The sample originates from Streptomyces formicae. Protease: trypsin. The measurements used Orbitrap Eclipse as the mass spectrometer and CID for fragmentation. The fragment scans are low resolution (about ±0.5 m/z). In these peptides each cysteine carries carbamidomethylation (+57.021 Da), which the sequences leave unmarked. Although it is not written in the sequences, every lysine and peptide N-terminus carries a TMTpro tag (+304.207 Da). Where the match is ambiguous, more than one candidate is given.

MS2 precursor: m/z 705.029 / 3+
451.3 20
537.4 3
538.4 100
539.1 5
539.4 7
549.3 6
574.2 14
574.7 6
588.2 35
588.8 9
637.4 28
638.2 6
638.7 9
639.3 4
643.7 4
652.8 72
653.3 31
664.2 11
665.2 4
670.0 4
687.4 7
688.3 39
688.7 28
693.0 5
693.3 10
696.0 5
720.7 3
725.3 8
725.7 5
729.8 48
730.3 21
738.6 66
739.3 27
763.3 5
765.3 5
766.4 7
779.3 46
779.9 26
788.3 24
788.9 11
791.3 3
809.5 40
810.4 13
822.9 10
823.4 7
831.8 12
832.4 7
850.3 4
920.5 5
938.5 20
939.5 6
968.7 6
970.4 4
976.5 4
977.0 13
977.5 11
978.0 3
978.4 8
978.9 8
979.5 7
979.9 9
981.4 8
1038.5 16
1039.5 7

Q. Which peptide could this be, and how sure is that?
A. EDDVSMGHEATVSK (confidence 0.99)

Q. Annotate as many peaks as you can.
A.
451.3: y1
538.4: y2
637.4: y3
809.5: y5
938.5: y6
725.3: y11^2+
549.3: b2
664.2: b3
763.3: b4
981.4: b6
1038.5: b7
588.2: b8^2+
652.8: b9^2+
688.3: b10^2+
739.3: b11^2+
788.3: b12^2+
831.8: b13^2+
920.5: y6-H2O
729.8: b11-H2O^2+
779.3: b12-H2O^2+
822.9: b13-H2O^2+
638.2: y3 iso1
665.2: b3 iso1
810.4: y5 iso1
939.5: y6 iso1
1039.5: b7 iso1